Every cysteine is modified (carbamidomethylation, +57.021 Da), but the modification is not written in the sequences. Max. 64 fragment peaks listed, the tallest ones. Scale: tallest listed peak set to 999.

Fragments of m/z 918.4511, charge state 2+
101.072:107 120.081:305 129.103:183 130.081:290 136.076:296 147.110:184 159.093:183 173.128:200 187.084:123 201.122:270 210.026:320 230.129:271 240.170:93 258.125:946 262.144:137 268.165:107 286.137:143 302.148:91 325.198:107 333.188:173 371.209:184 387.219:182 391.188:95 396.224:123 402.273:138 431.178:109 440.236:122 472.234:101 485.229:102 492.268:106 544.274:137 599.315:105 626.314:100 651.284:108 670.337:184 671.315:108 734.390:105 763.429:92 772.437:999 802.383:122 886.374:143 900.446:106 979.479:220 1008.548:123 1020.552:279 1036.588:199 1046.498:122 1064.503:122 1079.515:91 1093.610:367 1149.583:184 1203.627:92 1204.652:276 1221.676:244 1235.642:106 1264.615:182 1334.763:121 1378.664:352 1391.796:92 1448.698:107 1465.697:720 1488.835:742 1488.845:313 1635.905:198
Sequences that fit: {"AWLSNDETFPQTIWK": "99%"}
Theoretical neutral mass: 1834.8890 Da | Matched intensity: 40% | Measured neutral mass: 1834.888 Da | Order not fixed by the main ion series: A1-W2, T8-F9, P10-I13
Peak annotations:
ion	m/z
Q immonium	101.072
F immonium	120.081
y1-H2O	129.103
y1	147.110
W immonium	159.093
a2	230.129
b2	258.125
y2	333.188
b3	371.209
b4-H2O	440.236
y6	772.437
y8	1020.552
y9	1149.583
y10	1264.615
y11	1378.664
y12	1465.697

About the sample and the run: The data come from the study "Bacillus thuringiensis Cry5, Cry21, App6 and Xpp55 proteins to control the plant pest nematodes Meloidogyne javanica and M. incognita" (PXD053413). Material from Bacillus thuringiensis was analysed. The study tested the toxicity of Bacillus thuringiensis crystal proteins (Cry5, Cry21, App6, Xpp55) against the root-knot nematodes Meloidogyne javanica and M. incognita, in vitro and in planta with wild Bt strains. A single proteomic run was acquired, probably to identify the crystal proteins of a Bt strain. Protease: trypsin. Data were collected on TripleTOF 6600.